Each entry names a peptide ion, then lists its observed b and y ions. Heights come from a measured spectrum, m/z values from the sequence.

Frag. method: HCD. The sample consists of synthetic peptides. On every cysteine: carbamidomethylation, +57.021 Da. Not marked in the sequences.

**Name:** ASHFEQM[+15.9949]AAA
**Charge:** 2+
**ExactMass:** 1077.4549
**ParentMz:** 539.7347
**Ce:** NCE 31
| mass/charge | Abundance % | Annotation |
| --- | --- | --- |
| 161.092 | 23 | y2 |
| 232.129 | 3 | y3 |
| 296.135 | 5 | b3 |
| 350.656 | 14 | b6(2+) |
| 379.165 | 2 | y4 |
| 424.174 | 100 | b7(2+) |
| 443.204 | 4 | b4 |
| 459.692 | 46 | b8(2+) |
| 495.211 | 3 | b9(2+) |
| 572.246 | 7 | b5 |
| 700.305 | 25 | b6 |
| 783.334 | 3 | y7 |
| 847.340 | 25 | b7 |
| 918.377 | 30 | b8 |
| 989.415 | 1 | b9 |
$$$$

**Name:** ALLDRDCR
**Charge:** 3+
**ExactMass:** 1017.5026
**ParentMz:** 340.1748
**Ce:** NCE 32
| mass/charge | Abundance % | Annotation |
| --- | --- | --- |
| 175.119 | 13 | y1 |
| 185.128 | 8 | b2 |
| 303.642 | 27 | y4(2+) |
| 335.150 | 100 | y2 |
| 361.156 | 12 | y5(2+) |
| 417.698 | 63 | y6(2+) |
| 450.177 | 12 | y3 |
| 474.240 | 17 | y7(2+) |
$$$$

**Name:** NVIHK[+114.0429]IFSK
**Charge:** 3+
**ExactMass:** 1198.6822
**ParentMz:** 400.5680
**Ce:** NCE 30
| mass/charge | Abundance % | Annotation |
| --- | --- | --- |
| 147.113 | 25 | y1 |
| 214.119 | 15 | b2 |
| 234.145 | 31 | y2 |
| 381.213 | 45 | y3 |
| 437.251 | 100 | y6(2+) |
| 464.262 | 3 | b4 |
| 493.793 | 62 | y7(2+) |
| 494.297 | 56 | y4 |
| 543.327 | 15 | y8(2+) |
| 736.435 | 42 | y5 |
| 873.494 | 16 | y6 |
| 986.578 | 3 | y7 |
$$$$

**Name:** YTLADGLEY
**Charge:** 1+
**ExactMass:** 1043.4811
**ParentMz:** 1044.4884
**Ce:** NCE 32
| mass/charge | Abundance % | Annotation |
| --- | --- | --- |
| 182.081 | 9 | y1 |
| 265.118 | 100 | b2 |
| 311.124 | 19 | y2 |
| 378.202 | 34 | b3 |
| 424.208 | 2 | y3 |
| 449.239 | 22 | b4 |
| 564.266 | 26 | b5 |
| 621.288 | 24 | b6 |
| 667.293 | 3 | y6 |
| 734.372 | 12 | b7 |
| 780.377 | 2 | y7 |
| 863.415 | 5 | b8 |
$$$$

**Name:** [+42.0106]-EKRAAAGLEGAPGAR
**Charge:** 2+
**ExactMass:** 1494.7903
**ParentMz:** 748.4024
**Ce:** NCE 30
| mass/charge | Abundance % | Annotation |
| --- | --- | --- |
| 175.119 | 9 | y1 |
| 400.230 | 8 | y4 |
| 456.257 | 5 | b3 |
| 471.267 | 2 | y5 |
| 528.289 | 16 | y6 |
| 598.331 | 1 | b5 |
| 598.828 | 4 | y13(2+) |
| 657.331 | 2 | y7 |
| 662.876 | 100 | y14(2+) |
| 669.368 | 2 | b6 |
| 770.416 | 1 | y8 |
| 827.437 | 7 | y9 |
| 839.473 | 2 | b8 |
| 898.474 | 7 | y10 |
| 968.516 | 8 | b9 |
| 969.511 | 10 | y11 |
| 1025.537 | 2 | b10 |
| 1040.548 | 14 | y12 |
| 1096.575 | 9 | b11 |
$$$$

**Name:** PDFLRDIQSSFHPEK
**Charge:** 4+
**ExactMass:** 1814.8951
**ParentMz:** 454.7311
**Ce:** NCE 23
| mass/charge | Abundance % | Annotation |
| --- | --- | --- |
| 213.087 | 29 | b2 |
| 373.208 | 71 | y3 |
| 481.905 | 29 | b12(3+) |
| 535.279 | 71 | y13(3+) |
| 557.271 | 29 | b14(3+) |
| 573.621 | 100 | y14(3+) |
| 831.400 | 14 | y7 |
$$$$

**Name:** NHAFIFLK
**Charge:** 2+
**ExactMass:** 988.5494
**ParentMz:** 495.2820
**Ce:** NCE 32
| mass/charge | Abundance % | Annotation |
| --- | --- | --- |
| 147.113 | 92 | y1 |
| 252.109 | 100 | b2 |
| 260.197 | 45 | y2 |
| 323.146 | 44 | b3 |
| 365.687 | 2 | b6(2+) |
| 407.265 | 27 | y3 |
| 438.261 | 38 | y7(2+) |
| 470.215 | 39 | b4 |
| 520.349 | 9 | y4 |
| 583.299 | 57 | b5 |
| 667.418 | 21 | y5 |
| 730.367 | 46 | b6 |
| 738.455 | 54 | y6 |
| 843.451 | 10 | b7 |
| 875.514 | 2 | y7 |
$$$$

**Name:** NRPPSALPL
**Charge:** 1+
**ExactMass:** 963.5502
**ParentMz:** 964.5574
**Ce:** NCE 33
| mass/charge | Abundance % | Annotation |
| --- | --- | --- |
| 229.155 | 12 | y2 |
| 271.151 | 45 | b2 |
| 552.289 | 6 | b5 |
| 623.326 | 12 | b6 |
| 694.413 | 100 | y7 |
| 736.410 | 19 | b7 |
| 833.463 | 9 | b8 |
| 850.515 | 8 | y8 |
$$$$

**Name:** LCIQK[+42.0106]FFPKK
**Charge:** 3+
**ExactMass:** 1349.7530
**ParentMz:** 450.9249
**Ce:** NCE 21
| mass/charge | Abundance % | Annotation |
| --- | --- | --- |
| 147.113 | 3 | y1 |
| 260.168 | 1 | y4(2+) |
| 274.122 | 25 | b2 |
| 275.208 | 1 | y2 |
| 333.702 | 1 | y5(2+) |
| 343.189 | 5 | b5(2+) |
| 372.261 | 15 | y3 |
| 387.206 | 2 | b3 |
| 418.755 | 4 | y6(2+) |
| 482.784 | 11 | y7(2+) |
| 515.265 | 2 | b4 |
| 519.329 | 9 | y4 |
| 539.326 | 100 | y8(2+) |
| 619.342 | 80 | y9(2+) |
| 666.397 | 7 | y5 |
| 685.370 | 8 | b5 |
| 832.439 | 5 | b6 |
| 836.503 | 5 | y6 |
| 964.561 | 2 | y7 |
| 979.507 | 1 | b7 |
$$$$

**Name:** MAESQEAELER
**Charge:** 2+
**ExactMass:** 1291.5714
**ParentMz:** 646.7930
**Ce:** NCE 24
| mass/charge | Abundance % | Annotation |
| --- | --- | --- |
| 175.119 | 17 | y1 |
| 203.085 | 80 | b2 |
| 304.162 | 18 | y2 |
| 332.127 | 40 | b3 |
| 417.246 | 24 | y3 |
| 419.159 | 14 | b4 |
| 437.717 | 5 | y7(2+) |
| 481.233 | 9 | y8(2+) |
| 545.754 | 16 | y9(2+) |
| 546.288 | 26 | y4 |
| 547.218 | 9 | b5 |
| 581.273 | 14 | y10(2+) |
| 617.325 | 56 | y5 |
| 676.261 | 11 | b6 |
| 746.368 | 70 | y6 |
| 747.298 | 7 | b7 |
| 874.427 | 39 | y7 |
| 876.340 | 5 | b8 |
| 961.458 | 100 | y8 |
| 989.424 | 4 | b9 |
| 1090.501 | 63 | y9 |
| 1118.467 | 3 | b10 |
| 1161.538 | 30 | y10 |
$$$$

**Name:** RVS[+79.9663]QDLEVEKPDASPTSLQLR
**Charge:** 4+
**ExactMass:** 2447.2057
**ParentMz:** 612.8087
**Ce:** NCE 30
| mass/charge | Abundance % | Annotation |
| --- | --- | --- |
| 175.119 | 14 | y1 |
| 256.177 | 21 | b2 |
| 265.176 | 5 | y4(2+) |
| 288.203 | 14 | y2 |
| 407.743 | 73 | y7(2+) |
| 416.262 | 44 | y3 |
| 529.346 | 41 | y4 |
| 616.378 | 100 | y5 |
| 666.261 | 66 | b5 |
| 717.425 | 63 | y6 |
| 738.840 | 9 | b12(2+) |
| 774.359 | 17 | b13(2+) |
| 779.345 | 29 | b6 |
| 814.478 | 50 | y7 |
| 817.875 | 28 | b14(2+) |
| 835.441 | 10 | y15(2+) |
| 908.387 | 48 | b7 |
| 1007.456 | 27 | b8 |
| 1136.498 | 32 | b9 |
$$$$

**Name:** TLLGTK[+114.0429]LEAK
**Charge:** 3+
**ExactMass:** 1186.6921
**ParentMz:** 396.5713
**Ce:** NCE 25
| mass/charge | Abundance % | Annotation |
| --- | --- | --- |
| 147.113 | 16 | y1 |
| 215.139 | 78 | b2 |
| 218.150 | 44 | y2 |
| 328.223 | 4 | b3 |
| 347.193 | 15 | y3 |
| 351.711 | 4 | y5(2+) |
| 364.719 | 3 | b6(2+) |
| 402.235 | 34 | y6(2+) |
| 421.261 | 3 | b7(2+) |
| 430.745 | 28 | y7(2+) |
| 460.277 | 32 | y4 |
| 486.292 | 2 | b5 |
| 487.287 | 100 | y8(2+) |
| 543.830 | 4 | y9(2+) |
| 702.414 | 15 | y5 |
| 728.430 | 2 | b6 |
| 803.462 | 20 | y6 |
| 860.484 | 49 | y7 |
$$$$